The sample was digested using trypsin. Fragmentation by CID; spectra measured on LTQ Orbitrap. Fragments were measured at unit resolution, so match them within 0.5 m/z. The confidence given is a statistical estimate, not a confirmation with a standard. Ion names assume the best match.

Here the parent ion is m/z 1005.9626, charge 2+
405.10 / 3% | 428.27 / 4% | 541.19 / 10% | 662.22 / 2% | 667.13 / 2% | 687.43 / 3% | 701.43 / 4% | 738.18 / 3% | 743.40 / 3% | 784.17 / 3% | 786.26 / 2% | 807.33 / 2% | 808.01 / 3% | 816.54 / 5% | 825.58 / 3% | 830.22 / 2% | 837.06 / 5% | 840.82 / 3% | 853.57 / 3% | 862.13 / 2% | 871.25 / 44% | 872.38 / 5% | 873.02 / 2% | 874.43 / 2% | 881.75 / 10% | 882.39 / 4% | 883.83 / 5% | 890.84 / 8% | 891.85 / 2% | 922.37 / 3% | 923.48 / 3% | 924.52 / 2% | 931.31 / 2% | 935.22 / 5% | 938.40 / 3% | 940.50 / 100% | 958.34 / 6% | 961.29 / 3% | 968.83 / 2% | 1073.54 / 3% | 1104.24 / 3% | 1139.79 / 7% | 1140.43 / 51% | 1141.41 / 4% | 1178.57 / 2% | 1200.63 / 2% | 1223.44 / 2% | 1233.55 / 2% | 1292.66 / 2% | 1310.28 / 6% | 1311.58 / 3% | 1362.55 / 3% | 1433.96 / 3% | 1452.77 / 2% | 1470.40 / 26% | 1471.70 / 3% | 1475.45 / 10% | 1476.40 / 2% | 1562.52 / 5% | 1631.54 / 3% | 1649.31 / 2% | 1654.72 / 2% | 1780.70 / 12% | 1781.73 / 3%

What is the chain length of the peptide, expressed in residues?
18 amino acid residues.

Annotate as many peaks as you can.
428.27: b4, 541.19: b5, 871.25: b8, 872.38: b8 13C, 940.50: b9-H2O, 958.34: b9, 1140.43: y10, 1141.41: y10 13C, 1233.55: b11, 1362.55: b12, 1470.40: y13, 1475.45: b13, 1476.40: b13 13C, 1562.52: b14, 1631.54: b15-H2O, 1654.72: y15, 1780.70: b16, 1781.73: b16 13C

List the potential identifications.
1. DLQAIC[Carbamidomethyl]GISC[Carbamidomethyl]DELSSMVL [0.98]